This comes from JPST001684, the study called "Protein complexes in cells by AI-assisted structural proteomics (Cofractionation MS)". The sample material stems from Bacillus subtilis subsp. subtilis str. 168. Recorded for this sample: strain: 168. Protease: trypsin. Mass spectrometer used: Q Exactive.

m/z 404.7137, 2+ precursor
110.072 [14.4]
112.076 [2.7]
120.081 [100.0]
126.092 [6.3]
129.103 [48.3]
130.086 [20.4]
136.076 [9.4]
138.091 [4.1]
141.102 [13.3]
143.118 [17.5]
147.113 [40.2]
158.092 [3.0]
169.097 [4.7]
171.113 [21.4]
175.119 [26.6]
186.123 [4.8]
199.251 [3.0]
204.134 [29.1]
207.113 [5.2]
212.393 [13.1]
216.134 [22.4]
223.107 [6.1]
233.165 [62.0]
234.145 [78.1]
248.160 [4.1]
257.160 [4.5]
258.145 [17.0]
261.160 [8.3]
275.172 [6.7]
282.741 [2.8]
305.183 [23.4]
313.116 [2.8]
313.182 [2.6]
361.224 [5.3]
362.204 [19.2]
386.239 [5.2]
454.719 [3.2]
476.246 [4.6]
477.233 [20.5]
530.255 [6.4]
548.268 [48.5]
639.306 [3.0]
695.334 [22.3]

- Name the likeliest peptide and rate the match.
  LFAN[+0.9840]SQK (confidence 98%)

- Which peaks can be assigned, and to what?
  - immonium F, 120.081
- y1-H2O, 129.103
- y1-NH3, 130.086
- y1, 147.113
- a2, 233.165
- y2-H2O, 257.160
- y2-NH3, 258.145
- b2, 261.160
- y2, 275.172
- y3, 362.204
- y4, 477.233
- y5-H2O, 530.255
- y5, 548.268
- y6, 695.334

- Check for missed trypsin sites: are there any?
  None were missed.

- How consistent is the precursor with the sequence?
  Computed m/z 404.7136, giving +0.2 ppm error.

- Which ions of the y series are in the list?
  y1, y2, y3, y4, y5 and y6.

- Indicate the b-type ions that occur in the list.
  b2.